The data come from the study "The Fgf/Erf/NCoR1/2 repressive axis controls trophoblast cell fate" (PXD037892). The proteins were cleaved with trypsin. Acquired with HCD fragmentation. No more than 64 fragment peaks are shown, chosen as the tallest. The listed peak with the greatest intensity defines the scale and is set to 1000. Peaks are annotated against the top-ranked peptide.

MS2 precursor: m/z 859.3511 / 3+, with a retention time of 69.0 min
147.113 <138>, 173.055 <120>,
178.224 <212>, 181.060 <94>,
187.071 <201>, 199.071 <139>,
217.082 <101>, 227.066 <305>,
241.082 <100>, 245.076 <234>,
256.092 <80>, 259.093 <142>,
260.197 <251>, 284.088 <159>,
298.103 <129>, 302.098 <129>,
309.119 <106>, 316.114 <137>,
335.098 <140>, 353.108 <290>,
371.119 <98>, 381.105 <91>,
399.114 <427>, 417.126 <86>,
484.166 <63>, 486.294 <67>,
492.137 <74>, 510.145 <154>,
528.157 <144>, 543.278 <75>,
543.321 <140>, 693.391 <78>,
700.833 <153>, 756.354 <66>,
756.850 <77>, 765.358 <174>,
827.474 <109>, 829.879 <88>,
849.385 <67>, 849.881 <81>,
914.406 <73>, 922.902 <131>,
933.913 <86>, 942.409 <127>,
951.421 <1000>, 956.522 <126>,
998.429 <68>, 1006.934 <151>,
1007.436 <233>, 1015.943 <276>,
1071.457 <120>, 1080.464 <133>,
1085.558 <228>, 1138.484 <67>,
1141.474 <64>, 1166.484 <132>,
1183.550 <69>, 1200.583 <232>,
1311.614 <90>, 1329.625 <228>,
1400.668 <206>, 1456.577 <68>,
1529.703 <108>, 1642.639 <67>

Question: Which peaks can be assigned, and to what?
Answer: 147.113 is y1, 260.197 is y2, 486.294 is y4, 543.321 is y5, 827.474 is y7, 956.522 is y8, 1085.558 is y9, 543.278 is y9²⁺, 1200.583 is y10, 1329.625 is y11, 1400.668 is y12, 700.833 is y12²⁺, 1529.703 is y13, 765.358 is y13²⁺, 829.879 is y14²⁺, 922.902 is y16²⁺, 951.421 is y17²⁺, 1015.943 is y18²⁺, 1080.464 is y19²⁺, 1166.484 is y21²⁺, 245.076 is b2, 302.098 is b3, 417.126 is b4, 1183.550 is y10-NH3, 1311.614 is y11-H2O, 756.354 is y13-H2O²⁺, 756.850 is y13-NH3²⁺, 849.385 is y15-H2O²⁺, 849.881 is y15-NH3²⁺, 914.406 is y16-NH3²⁺, 942.409 is y17-H2O²⁺, 1006.934 is y18-H2O²⁺, 1007.436 is y18-NH3²⁺, 1071.457 is y19-H2O²⁺, 227.066 is b2-H2O, 284.088 is b3-H2O, 399.114 is b4-H2O, 528.157 is b5-H2O, 217.082 is a2, 173.055 is int(DG), 187.071 is int(EG), 241.082 is int(EE-H2O), 259.093 is int(EE), 298.103 is int(EEG-H2O), 316.114 is int(EEG)

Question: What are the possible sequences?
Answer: EDGDEEGEGEEAEDEEQRGPELK
Estimated confidence: very strong

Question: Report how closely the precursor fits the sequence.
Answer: The calculated m/z is 859.3512, so the error is -0.1 ppm.

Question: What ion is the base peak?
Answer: The signal at m/z 951.421 is annotated y17²⁺: the last 17 residues (GEGEEAEDEEQRGPELK), charge 2+.